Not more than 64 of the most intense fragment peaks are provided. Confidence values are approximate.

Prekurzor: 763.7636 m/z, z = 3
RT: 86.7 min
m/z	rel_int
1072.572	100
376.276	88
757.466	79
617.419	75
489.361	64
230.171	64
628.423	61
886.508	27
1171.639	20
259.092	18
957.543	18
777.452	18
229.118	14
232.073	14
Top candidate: [+229.1629]-VTVVEEADVVEIC[+57.0215]GALK[+229.1629]
Assignment confidence: 0.99
Modifications: a TMT 6/10/11-plex tag on the N-terminus, carbamidomethylation on C13 and a TMT 6/10/11-plex tag on K17
Calculated monoisotopic mass: 2288.2703 Da
Matched intensity: 98%
Backbone bonds with an ion: 10 of 16
Protein's organism: Danio rerio
Peak identities:
- y(1)+ +K[+229.1629], 376.276
- y(2)+ +L, 489.361
- y(4)+ +GA, 617.419
- y(5)+ +C[+57.0215], 777.452
- b(4)+, 628.423
- b(5)+ +E, 757.466
- b(6)+ +E, 886.508
- b(7)+ +A, 957.543
- b(8)+ +D, 1072.572
- b(9)+ +V, 1171.639
- int(VE), 229.118
- int(EE), 259.092
- cleaved tag, 230.171

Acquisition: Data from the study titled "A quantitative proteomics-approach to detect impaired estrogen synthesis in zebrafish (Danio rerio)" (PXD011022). The specimen is from Danio rerio. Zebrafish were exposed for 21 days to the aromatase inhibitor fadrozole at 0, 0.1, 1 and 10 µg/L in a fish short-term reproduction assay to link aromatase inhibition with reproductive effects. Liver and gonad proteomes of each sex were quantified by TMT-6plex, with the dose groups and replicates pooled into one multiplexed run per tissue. Conditions of this sample: material: liver; time: 21 days exposure. The proteins were cleaved with trypsin. MS instrument: Q Exactive.